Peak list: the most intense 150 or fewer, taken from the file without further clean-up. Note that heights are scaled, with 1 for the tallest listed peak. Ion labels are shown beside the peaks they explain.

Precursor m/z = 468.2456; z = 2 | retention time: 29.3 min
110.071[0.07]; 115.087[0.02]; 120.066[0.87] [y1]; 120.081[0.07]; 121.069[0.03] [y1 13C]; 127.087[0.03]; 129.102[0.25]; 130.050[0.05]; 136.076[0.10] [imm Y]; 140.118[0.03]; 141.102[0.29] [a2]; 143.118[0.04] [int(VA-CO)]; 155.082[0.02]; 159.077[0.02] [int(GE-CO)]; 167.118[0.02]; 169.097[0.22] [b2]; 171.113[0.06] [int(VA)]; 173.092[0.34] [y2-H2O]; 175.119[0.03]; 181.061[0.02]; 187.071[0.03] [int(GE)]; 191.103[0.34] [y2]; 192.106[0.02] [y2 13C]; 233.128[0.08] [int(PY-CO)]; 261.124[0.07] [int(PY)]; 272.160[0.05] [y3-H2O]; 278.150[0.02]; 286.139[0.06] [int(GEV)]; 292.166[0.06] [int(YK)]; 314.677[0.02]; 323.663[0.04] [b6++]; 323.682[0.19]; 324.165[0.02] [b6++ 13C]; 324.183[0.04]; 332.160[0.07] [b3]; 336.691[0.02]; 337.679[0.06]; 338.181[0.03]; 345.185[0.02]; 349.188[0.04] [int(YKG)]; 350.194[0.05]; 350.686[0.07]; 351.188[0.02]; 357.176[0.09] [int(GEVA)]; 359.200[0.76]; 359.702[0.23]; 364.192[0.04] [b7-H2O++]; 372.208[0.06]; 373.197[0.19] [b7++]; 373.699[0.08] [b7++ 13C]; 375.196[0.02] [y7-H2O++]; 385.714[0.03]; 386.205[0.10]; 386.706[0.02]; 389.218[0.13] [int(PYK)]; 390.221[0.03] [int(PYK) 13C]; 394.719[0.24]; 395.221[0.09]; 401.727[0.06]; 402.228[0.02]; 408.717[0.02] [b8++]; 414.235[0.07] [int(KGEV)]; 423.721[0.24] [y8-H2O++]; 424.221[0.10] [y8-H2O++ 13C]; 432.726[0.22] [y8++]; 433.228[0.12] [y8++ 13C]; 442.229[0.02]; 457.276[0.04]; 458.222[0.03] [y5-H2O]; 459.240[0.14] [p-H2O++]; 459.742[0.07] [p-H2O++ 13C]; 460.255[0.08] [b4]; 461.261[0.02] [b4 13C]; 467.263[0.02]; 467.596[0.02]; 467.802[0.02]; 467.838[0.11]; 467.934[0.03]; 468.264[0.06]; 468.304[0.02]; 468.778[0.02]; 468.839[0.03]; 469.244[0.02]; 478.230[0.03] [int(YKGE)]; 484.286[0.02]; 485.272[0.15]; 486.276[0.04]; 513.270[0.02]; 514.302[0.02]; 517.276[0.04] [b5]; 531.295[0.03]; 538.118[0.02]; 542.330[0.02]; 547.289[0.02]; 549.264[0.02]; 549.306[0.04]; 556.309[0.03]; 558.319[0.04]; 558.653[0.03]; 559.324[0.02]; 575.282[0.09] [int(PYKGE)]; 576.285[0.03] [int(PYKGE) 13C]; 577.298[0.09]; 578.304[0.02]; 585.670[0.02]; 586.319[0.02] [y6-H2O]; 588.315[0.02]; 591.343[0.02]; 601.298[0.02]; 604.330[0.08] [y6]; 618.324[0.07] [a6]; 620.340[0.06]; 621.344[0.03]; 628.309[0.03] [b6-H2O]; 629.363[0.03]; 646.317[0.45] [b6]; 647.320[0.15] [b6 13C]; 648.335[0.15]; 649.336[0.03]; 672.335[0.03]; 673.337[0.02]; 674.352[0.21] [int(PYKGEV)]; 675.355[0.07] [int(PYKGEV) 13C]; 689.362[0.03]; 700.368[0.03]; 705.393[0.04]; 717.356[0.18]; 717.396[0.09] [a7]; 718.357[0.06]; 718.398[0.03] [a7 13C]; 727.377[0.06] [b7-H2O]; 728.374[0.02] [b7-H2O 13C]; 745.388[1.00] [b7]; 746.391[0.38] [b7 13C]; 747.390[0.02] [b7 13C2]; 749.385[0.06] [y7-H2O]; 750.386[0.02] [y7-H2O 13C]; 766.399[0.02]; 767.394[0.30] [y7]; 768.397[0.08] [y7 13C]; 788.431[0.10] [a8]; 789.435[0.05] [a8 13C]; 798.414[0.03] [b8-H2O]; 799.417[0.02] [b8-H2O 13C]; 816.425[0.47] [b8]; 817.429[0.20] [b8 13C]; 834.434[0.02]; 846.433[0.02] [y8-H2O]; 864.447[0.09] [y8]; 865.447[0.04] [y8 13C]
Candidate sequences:
1. APYKGEVAT, 99%
Mods: none; Elemental formula: C42H66N10O14; Monoisotopic mass: 934.4760 Da; Error: +0.7 ppm; Share of listed intensity explained: 66%; Backbone bonds with an ion: 8 of 8; Protein match: Dihydropyrimidinase (DPYS, Q14117); Residues: 491-499; Observed mass: 934.477 Da; Residues the ladder does not order: none

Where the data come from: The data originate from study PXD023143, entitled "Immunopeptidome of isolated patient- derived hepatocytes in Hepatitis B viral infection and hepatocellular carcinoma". Organism: Homo sapiens. Sample details: extract: HLA-I bound peptides (immunoprecipitation). Enzyme field: none; sample not digested. Instrument used: Orbitrap Fusion Lumos. Fragmentation used: HCD.